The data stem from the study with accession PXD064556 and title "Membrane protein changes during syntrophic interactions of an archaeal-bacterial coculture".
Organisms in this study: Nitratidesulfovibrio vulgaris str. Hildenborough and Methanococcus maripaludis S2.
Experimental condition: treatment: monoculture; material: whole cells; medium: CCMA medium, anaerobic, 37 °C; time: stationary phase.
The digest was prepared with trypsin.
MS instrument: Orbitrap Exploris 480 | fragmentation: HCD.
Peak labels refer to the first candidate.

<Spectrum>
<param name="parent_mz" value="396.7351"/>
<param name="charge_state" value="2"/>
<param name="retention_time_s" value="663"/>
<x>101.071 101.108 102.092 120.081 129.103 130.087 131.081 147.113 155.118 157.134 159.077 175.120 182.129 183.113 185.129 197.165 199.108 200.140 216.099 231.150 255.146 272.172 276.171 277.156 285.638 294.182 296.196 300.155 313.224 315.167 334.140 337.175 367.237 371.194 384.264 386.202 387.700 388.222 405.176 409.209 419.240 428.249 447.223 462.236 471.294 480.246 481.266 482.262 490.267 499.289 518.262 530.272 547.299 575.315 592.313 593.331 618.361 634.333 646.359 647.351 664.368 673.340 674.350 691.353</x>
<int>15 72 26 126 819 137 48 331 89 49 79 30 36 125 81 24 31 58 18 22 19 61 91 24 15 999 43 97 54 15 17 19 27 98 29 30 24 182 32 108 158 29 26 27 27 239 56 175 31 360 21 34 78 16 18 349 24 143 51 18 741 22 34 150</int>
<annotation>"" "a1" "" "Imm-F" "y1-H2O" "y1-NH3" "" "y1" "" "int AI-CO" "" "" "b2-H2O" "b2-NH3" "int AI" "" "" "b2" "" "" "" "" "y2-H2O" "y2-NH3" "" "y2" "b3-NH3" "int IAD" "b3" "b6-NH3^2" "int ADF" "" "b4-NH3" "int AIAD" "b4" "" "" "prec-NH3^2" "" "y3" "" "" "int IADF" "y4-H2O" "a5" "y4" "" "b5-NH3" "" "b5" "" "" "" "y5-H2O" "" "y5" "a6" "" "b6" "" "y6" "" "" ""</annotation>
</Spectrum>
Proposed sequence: KAIADFK - high
Mods: none
Chemical formula: C37H61N9O10
From protein: 5,10-methylenetetrahydromethanopterin reductase (mer, Q6M159)
Measured neutral mass: 791.456 Da
Order taken from the database: none
Looks chimeric with: TGSQFPR (2+, m/z 396.71): b2 159.077, y1 175.120, y2 272.172, y3 419.240, y4 547.299, y5 634.333, y6 691.353